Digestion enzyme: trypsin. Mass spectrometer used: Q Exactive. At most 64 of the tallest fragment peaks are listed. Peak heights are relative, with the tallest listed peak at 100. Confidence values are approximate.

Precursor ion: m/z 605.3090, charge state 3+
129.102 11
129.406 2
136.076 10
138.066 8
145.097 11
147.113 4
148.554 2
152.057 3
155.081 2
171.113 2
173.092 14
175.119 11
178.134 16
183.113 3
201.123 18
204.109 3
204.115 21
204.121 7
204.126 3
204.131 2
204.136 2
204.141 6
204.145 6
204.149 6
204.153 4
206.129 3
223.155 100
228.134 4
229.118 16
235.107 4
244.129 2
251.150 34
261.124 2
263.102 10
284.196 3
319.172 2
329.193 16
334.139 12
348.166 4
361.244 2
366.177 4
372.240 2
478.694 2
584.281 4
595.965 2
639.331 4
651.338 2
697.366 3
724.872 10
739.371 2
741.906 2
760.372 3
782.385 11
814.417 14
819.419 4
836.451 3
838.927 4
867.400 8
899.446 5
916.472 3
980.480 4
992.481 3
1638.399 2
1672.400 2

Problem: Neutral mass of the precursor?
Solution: From (m/z − 1.00728) × 3 we get 1812.905 Da.

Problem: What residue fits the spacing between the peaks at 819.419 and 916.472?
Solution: The residue matching the gap of 97.053 is proline (P), residue mass 97.053.

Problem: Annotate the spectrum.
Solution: 175.12 [y1 +R], 329.19 [y3 +PG], 819.42 [y8], 916.47 [y9 +P], 651.34 [y13 2+], 724.87 [y14 2+ +F], 782.39 [y15 2+ +D], 838.93 [y16 2+ +I], 251.15 [b2 +HI], 366.18 [b3 +D], 584.28 [b5 +FA], 697.37 [b6 +L], 639.33 [y7-NH3], 899.45 [y9-NH3], 348.17 [b3-H2O], 223.16 [a2], 155.08 [internal-PG], 201.12 [internal-ID-CO], 228.13 [internal-LN], 229.12 [internal-ID], 235.11 [internal-DF-CO], 261.12 [internal-PY], 263.10 [internal-DF], 334.14 [internal-DFA], 136.08 [immonium Y]

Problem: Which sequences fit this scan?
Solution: HIDFALNSPYGGGRPGR [99%]